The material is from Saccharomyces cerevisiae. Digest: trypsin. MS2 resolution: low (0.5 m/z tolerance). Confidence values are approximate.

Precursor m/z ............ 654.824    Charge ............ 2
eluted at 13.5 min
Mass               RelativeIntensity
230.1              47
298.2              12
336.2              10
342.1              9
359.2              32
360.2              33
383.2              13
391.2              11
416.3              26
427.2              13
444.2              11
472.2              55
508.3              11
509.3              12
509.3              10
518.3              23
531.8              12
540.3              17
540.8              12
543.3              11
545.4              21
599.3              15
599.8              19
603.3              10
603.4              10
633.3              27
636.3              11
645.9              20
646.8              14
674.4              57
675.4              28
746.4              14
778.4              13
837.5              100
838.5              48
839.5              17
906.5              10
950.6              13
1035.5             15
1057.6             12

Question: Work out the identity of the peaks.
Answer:
  416.3 y(3) +LKR
  545.4 y(4) +E
  674.4 y(5) +E
  837.5 y(6) +Y
  950.6 y(7) +I
  540.3 y(8)^2 +E
  230.1 b(2) +DN
  359.2 b(3) +E
  472.2 b(4) +I
  342.1 b(3)-17
  746.4 b(6)-18
  444.2 a(4)
  645.9 prec-18^2
  675.4 y(5) M+1
  838.5 y(6) M+1

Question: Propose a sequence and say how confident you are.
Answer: DNEIYEELKR (firm, 99%)

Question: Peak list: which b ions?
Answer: b2, b3 and b4.

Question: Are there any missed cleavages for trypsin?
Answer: 1, C-terminal to K9.

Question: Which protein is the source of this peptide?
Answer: Protein NSG2 (NSG2, P53898), residues 37 to 46.